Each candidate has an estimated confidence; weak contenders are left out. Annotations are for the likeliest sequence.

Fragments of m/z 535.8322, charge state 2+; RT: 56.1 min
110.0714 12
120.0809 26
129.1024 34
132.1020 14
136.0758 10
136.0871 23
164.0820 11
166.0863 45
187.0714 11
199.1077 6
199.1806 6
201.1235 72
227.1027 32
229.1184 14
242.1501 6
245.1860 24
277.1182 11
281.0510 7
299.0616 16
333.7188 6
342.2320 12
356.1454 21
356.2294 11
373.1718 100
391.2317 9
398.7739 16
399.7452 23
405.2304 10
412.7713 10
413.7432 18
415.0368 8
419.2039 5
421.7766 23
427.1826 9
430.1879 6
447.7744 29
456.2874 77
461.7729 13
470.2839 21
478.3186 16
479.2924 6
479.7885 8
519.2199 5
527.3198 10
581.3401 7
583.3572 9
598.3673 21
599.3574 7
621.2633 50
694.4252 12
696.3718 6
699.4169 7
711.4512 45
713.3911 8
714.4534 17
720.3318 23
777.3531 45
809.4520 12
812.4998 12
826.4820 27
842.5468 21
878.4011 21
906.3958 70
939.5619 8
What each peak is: 132.1020 (y1+) | 245.1860 (y2+) | 714.4534 (y6+) | 842.5468 (y7+) | 421.7766 (y7++) | 478.3186 (y8++) | 229.1184 (b2+) | 599.3574 (b5+) | 713.3911 (b6+) | 826.4820 (b7+) | 413.7432 (b7++) | 939.5619 (b8+) | 470.2839 (b8++) | 581.3401 (b5-H2O+) | 696.3718 (b6-NH3+) | 809.4520 (b7-NH3+) | 405.2304 (b7-NH3++) | 461.7729 (b8-NH3++) | 201.1235 (a2+) | 527.3198 (precursor-NH3++) | 356.2294 (int. LKN)
Peptide call: DLKNKNLLL
Confidence: confident
Calculated mass: 1069.6495 Da | Bonds covered: 7 of 8 | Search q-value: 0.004 | Stretches of unproven order: N4-K5

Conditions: Taxon: Homo sapiens. Sample details: extract: HLA-I bound peptides (immunoprecipitation). No protease step here; the peptides were measured undigested. Instrument and fragmentation method: Orbitrap Fusion Lumos, HCD.